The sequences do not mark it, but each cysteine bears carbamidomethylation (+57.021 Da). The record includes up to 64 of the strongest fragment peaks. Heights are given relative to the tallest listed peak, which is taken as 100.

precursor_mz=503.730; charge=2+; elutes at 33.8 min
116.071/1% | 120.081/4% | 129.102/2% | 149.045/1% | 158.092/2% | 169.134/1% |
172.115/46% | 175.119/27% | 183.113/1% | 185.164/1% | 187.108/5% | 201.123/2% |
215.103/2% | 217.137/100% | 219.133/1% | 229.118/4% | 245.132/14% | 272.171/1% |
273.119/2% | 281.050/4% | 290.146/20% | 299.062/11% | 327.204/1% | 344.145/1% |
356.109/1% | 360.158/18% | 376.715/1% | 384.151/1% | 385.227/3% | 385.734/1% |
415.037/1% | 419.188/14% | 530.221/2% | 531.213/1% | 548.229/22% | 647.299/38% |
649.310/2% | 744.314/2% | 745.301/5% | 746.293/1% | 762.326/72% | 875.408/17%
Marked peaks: 158.09 y1-17, 175.12 y1, 187.11 internal DV-28, 201.12 internal LD-28, 215.10 internal DV, 217.14 a2, 229.12 internal LD, 245.13 b2, 273.12 y2-17, 290.15 y2, 344.15 internal DVE, 360.16 b3, 419.19 y3, 530.22 y4-18, 548.23 y4, 647.30 y5, 744.31 y6-18, 745.30 y6-17, 762.33 y6, 875.41 y7
Proposed peptide: MLDVEEDR
How sure: 99%
Modified residues: none
Molecular formula: C40H67N11O17S
Calculated mass: 1005.4437 Da
Explained intensity: 80%
Backbone bonds with an ion: 7 of 7
Protein match: Receptor-type tyrosine-protein phosphatase R (PTPRR, Q15256)
Position in protein: 568-575
Protein's organism: Homo sapiens
Order not fixed by the main ion series: none

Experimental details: The sample was obtained from Homo sapiens. Fragment ions were generated by HCD.